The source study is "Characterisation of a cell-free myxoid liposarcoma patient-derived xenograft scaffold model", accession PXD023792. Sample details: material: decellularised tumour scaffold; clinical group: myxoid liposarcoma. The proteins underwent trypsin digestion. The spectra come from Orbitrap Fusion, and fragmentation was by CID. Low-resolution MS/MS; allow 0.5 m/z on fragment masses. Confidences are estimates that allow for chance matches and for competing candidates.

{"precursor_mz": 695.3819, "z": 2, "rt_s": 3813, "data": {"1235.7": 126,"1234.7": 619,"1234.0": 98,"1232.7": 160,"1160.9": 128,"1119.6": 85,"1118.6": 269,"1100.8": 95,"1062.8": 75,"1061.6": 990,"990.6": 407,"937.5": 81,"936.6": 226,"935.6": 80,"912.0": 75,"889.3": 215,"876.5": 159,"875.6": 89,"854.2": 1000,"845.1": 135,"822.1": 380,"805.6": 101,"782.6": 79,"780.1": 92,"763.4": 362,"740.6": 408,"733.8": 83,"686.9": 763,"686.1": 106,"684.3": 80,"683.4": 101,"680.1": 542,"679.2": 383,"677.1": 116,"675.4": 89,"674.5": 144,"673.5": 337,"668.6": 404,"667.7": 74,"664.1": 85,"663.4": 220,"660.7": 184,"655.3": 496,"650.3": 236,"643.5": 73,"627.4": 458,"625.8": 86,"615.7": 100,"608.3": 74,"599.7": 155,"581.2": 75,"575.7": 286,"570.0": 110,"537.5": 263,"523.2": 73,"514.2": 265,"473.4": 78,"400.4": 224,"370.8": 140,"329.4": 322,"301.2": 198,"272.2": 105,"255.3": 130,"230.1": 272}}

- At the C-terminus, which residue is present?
  R, that is, arginine.

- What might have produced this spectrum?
  (tmt)-VANIIC(mmts)TQPR
Probability correct: 0.99

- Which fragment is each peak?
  {"255.3": "y2-17", "272.2": "y2", "301.2": "a1", "329.4": "b1", "400.4": "b2 or y3", "627.4": "b4", "650.3": "y5", "686.9": "precursor-18^2+", "740.6": "b5", "763.4": "y6", "876.5": "y7", "990.6": "y8", "1061.6": "y9", "1062.8": "y9 isotope", "1118.6": "b8", "1119.6": "b8 isotope"}

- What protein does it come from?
  Putative ATP-dependent RNA helicase DHX57 (DHX57, Q6P158), residues 593 to 602.

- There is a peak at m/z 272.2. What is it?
  The ion y2 accounts for m/z 272.2: the last 2 residues (PR), charge 1+.

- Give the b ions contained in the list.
  b1, b4, b5 and b8.